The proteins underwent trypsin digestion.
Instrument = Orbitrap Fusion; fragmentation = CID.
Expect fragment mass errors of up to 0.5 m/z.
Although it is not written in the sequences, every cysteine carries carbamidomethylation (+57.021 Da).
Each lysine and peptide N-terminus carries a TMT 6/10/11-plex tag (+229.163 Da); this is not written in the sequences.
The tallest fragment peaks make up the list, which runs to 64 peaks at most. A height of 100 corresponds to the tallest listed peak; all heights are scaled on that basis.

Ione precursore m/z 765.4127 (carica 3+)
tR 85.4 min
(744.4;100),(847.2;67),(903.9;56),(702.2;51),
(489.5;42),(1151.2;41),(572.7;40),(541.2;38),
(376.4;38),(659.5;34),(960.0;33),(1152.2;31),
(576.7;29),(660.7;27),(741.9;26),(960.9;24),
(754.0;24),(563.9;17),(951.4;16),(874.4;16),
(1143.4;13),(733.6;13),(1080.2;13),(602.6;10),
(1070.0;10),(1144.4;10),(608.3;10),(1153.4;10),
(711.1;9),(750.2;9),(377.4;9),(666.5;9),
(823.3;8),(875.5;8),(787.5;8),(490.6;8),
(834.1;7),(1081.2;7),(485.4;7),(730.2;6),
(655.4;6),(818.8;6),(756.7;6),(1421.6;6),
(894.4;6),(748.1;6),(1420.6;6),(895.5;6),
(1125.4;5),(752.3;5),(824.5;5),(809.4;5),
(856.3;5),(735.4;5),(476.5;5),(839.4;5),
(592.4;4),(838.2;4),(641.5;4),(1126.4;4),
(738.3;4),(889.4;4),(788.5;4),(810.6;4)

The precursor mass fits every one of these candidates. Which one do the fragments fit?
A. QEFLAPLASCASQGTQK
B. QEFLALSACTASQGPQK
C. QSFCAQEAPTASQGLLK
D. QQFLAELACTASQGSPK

QSFCAQEAPTASQGLLK, listed as C.

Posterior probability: 99%
Peak assignments:
mz,ion
376.4,y1+
377.4,y1+ isotope
489.5,y2+
490.6,y2+ isotope
572.7,y9++
576.7,b8++
592.4,b3+
602.6,y3+
608.3,y10++
641.5,y4-H2O+
659.5,y4+
666.5,b10-H2O++
702.2,b11-H2O++
711.1,b11++
735.4,b4-NH3+
752.3,b4+
787.5,y5+
788.5,y5+ isotope
809.4,b13-H2O++
823.3,b5+
847.2,b14++
874.4,y6+
875.5,y6+ isotope
894.4,b15-H2O++
903.9,b15++
951.4,b6+
960.0,b16++
1420.6,b11+
1421.6,b11+ isotope